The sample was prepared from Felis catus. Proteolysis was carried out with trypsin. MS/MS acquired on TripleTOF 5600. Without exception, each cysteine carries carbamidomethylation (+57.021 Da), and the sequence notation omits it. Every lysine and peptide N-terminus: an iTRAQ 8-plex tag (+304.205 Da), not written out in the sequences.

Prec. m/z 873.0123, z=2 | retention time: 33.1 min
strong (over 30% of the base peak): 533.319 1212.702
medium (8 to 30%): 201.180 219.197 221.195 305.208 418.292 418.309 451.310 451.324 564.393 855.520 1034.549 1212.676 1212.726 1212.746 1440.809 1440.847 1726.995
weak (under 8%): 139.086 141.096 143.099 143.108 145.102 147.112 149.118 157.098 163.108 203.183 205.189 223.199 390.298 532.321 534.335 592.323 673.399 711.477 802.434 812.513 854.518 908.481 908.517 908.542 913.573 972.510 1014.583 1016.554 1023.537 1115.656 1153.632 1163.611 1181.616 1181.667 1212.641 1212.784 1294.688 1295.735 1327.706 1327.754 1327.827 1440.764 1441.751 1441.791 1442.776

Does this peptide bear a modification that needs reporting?
No modifications to list.

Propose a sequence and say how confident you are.
#1 LDPTTTTFLK (confidence 99%)

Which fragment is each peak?
305.208 is tag ion, 390.298 is a(1), 418.292 is b(1), 451.324 is y(1), 533.319 is b(2), 564.393 is y(2), 711.477 is y(3), 812.513 is y(4), 913.573 is y(5), 1016.554 is b(7)-H2O, 1034.549 is b(7), 1115.656 is y(7), 1153.632 is a(8), 1163.611 is b(8)-H2O, 1181.616 is b(8), 1212.726 is y(8), 1294.688 is b(9), 1327.754 is y(9)

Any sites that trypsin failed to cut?
None.